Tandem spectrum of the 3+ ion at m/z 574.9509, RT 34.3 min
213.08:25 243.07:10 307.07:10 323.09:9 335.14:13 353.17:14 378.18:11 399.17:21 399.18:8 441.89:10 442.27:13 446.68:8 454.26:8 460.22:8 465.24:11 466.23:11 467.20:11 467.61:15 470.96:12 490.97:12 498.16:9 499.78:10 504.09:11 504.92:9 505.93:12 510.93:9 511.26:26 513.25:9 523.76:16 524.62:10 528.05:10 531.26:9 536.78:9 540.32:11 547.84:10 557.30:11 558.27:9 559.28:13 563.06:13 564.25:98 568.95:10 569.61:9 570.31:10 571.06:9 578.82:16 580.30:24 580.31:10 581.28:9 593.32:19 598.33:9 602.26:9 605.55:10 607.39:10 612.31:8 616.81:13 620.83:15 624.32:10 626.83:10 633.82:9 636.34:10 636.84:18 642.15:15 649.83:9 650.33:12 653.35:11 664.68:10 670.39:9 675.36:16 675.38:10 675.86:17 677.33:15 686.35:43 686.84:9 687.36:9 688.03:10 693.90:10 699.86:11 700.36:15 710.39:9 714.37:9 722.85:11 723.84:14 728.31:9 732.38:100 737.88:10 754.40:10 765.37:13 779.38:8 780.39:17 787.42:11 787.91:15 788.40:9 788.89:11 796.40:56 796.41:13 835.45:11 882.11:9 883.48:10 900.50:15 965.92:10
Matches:
1. MQNPRQYKIPDWF | near certain
PTMs: none | Molecular formula: C80H115N21O20S | Theoretical neutral mass: 1721.8348 Da | Precursor error: -2.3 ppm | Matched intensity: 35% | Bond coverage: 10 of 12 | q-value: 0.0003 | Observed mass: 1721.831 Da
Marked peaks: y3 467.20, y4 564.25, y5 677.33, y9^2+ 626.83, y10^2+ 675.36, y11^2+ 732.38, y12^2+ 796.40, b6^2+ 378.18, b8^2+ 523.76, b9^2+ 580.30, b11^2+ 686.35, b12^2+ 779.38, y6-H2O 787.42, y6-NH3 788.40, y12-NH3^2+ 787.91, prec-H2O^3+ 568.95, internal-PDW 399.17, y10^2+ iso1 675.86

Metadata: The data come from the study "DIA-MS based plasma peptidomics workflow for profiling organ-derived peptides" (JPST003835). The sample is from Mus musculus. Experimental condition: material: muscle; extract: endogenous peptide extract. Digestion protocol: none (no protease). Instrument used: timsTOF HT.